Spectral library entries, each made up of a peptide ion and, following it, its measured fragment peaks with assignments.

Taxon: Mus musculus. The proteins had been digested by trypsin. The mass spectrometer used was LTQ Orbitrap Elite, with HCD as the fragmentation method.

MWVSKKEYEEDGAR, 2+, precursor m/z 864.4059
129.102 [64]
144.496 [9]
175.119 [26] [y(1)]
175.791 [11]
178.276 [17]
178.295 [36]
182.757 [11]
212.965 [11]
216.135 [30] [internal SK]
290.132 [53] [a(2)]
303.178 [59] [y(3)]
315.204 [15] [internal VSK]
318.128 [100] [b(2)]
418.204 [17] [y(4)]
425.215 [12]
462.181 [14]
517.345 [13]
778.863 [24]
814.875 [22]
815.398 [32]
839.354 [41] [y(7)]
841.379 [16]
855.428 [30]
855.909 [27]
968.399 [61] [y(8)]
1096.490 [78] [y(9)]
1311.616 [49] [y(11)]
1410.698 [16] [y(12)]
1411.688 [25]
Posterior probability: 0.99